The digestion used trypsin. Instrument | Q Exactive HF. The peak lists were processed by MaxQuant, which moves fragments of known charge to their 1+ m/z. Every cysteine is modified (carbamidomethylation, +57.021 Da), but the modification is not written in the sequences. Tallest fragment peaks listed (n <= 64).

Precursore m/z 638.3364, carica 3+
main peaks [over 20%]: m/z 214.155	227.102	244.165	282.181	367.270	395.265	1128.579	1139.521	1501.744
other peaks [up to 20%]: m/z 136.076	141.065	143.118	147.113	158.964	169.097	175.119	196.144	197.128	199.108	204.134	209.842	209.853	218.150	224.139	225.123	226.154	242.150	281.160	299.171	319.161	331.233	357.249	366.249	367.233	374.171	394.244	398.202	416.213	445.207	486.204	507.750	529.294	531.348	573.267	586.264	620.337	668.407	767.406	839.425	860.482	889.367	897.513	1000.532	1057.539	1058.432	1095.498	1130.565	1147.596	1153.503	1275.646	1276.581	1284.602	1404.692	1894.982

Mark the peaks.
y1 +K at 147.11 | y2 +A at 218.15 | y3 +L at 331.23 | y5 +SI at 531.35 | y6 +H at 668.41 | y8 +TQ at 897.51 | y9 +C at 1057.54 | y10 +A at 1128.58 | y11 +F at 1275.65 | y12 +E at 1404.69 | y13 +P at 1501.74 | b2 +QL at 242.15 | b3 +G at 299.17 | b2-H2O at 224.14 | b2-NH3 at 225.12 | b3-H2O at 281.16 | b4-H2O at 394.24 | b6-H2O at 620.34 | b7-H2O at 767.41 | b8-NH3 at 839.43 | a2 at 214.16 | int. PE-CO at 199.11 | int. PE at 227.10 | int. PEF at 374.17 | int. PEFA at 445.21

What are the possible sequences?
QLGIPEFACTQHSILAK - high, 99%

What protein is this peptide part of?
PDGLE domain-containing protein (NCAV_0486, A0A2K5APZ8), residues 56 to 72.

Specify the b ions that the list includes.
b2 and b3.

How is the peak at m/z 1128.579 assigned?
m/z 1128.579 represents y10, namely the last 10 residues (ACTQHSILAK), charge 1+.